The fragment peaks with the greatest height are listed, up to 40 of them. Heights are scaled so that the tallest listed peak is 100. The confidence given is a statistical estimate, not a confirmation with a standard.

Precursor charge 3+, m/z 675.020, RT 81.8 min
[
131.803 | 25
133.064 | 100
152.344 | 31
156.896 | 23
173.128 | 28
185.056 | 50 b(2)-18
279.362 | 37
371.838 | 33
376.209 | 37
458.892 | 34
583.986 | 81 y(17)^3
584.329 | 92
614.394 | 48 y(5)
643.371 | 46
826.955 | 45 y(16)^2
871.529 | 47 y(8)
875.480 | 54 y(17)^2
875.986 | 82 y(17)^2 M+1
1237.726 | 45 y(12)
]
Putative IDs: {"DSAPGDDKPPTAASVNVLLR": "very likely"}
PTMs: none | Matched intensity: 48% | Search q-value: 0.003 | Residues whose order the peaks leave open: D1-A3, G5-K8, P9-A12, A13-V15, N16-R20

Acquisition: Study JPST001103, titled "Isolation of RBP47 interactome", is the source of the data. Organism(s): Arabidopsis thaliana. Sample conditions: material: leaf; extract: anti-GFP immunoprecipitate, on-bead tryptic digest. Protease: trypsin. MS instrument: LTQ Orbitrap.